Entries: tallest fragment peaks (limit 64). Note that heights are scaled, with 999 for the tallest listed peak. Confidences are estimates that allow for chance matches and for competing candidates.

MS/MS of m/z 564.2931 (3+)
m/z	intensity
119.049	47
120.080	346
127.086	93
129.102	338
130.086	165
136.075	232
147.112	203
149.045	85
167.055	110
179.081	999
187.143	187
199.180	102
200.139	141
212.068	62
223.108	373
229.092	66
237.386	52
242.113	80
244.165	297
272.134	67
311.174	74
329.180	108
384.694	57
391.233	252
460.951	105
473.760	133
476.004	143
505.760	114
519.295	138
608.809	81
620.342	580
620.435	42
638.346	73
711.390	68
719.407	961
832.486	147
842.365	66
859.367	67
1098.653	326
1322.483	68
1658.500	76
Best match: NNGETLETIVTQFPK
Assignment confidence: 99%
Modifications: none
Molecular formula: C74H119N19O26
Calculated monoisotopic mass: 1689.8574 Da
Precursor mass error: +0.1 ppm
Share of listed intensity explained: 48%
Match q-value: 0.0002
Protein match: Ig-like domain-containing protein (SAMN05444388_109157, A0A1M5S839)
Protein positions: 283-297
Observed mass: 1689.857 Da
Order taken from the database: G3-T8
Ions assigned: 719.407 y6, 620.342 y5, 120.080 Imm-F, 129.102 y1-H2O, 244.165 y2, 391.233 y3, 147.112 y1, 130.086 y1-NH3, 832.486 y7, 519.295 y4, 329.180 int. VTQ, 859.367 b8, 229.092 b2, 212.068 b2-NH3

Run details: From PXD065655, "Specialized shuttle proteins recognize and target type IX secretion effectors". Derived from Flavobacterium johnsoniae. Sample details: strain: CJ1827 (streptomycin-resistant derivative of ATCC 17061); material: cell lysate; medium: Casitone Yeast Extract (CYE); extract: anti-GFP co-immunoprecipitation after DSSO cross-linking. The digest was prepared with trypsin. MS instrument: Q Exactive Plus. Peaks come from MaxQuant's processed lists, in which most multiply charged fragments are given as 1+.